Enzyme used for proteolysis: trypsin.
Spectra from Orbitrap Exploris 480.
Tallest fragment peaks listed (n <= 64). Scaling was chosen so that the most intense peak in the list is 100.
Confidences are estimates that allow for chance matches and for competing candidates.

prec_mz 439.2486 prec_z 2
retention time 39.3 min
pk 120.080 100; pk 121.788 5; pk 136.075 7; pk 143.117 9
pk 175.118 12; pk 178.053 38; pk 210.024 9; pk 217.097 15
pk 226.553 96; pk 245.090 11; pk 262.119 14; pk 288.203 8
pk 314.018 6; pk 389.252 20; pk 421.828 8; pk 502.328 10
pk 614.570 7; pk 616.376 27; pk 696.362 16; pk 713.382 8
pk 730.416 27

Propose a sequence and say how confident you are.
  FNNLTLR (0.99)

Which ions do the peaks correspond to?
imm F at 120.080, y1 at 175.118, b2-17 at 245.090, b2 at 262.119, y2 at 288.203, y3 at 389.252, y4 at 502.328, y5 at 616.376, y6-17 at 713.382, y6 at 730.416